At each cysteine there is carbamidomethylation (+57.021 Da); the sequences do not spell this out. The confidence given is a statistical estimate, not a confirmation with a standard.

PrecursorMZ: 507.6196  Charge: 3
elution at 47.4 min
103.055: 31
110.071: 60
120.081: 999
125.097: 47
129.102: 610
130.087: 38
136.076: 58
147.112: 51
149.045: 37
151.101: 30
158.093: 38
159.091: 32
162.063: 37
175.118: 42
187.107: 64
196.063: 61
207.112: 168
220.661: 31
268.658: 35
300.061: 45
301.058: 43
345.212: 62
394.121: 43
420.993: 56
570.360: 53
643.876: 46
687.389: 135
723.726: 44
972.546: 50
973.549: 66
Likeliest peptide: FSSVKPGTFPKPTK
Estimated probability: 90%
Modifications: none | Theoretical neutral mass: 1519.8399 Da | Mass error: -1.9 ppm | Bond coverage: 6 of 13 | Protein match: Histone acetyltransferase KAT6B (Kat6b, Q8BRB7) | Location: 80-93 | Species: Mus musculus
Identified fragments:
103.055: 31 (?)
110.071: 60 (?)
120.081: 999 (immonium F)
125.097: 47 (?)
129.102: 610 (y1-H2O+)
130.087: 38 (y1-NH3+)
136.076: 58 (?)
147.112: 51 (y1+)
149.045: 37 (?)
151.101: 30 (?)
158.093: 38 (?)
159.091: 32 (?)
162.063: 37 (?)
175.118: 42 (?)
187.107: 64 (int(SV))
196.063: 61 (?)
207.112: 168 (a2+)
220.661: 31 (?)
268.658: 35 (?)
300.061: 45 (?)
301.058: 43 (?)
345.212: 62 (y3+)
394.121: 43 (?)
420.993: 56 (?)
570.360: 53 (y5+)
643.876: 46 (y12++)
687.389: 135 (y13++)
723.726: 44 (?)
972.546: 50 (y9+)
973.549: 66 (?)

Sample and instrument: organism=Mus musculus. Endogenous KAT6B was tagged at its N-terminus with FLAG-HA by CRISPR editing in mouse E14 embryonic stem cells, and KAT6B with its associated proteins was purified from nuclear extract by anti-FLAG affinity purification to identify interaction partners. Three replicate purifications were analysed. Conditions of this sample: strain: E14 embryonic stem cells; material: nuclear extract; genotype: endogenous N-terminal FLAG-HA-tagged Kat6b; treatment: FLAG affinity purification, bait KAT6B; extract: anti-FLAG pull-down eluate, in-gel trypsin digest. The proteins underwent trypsin digestion. MS/MS on Orbitrap Fusion Lumos, fragmentation by HCD.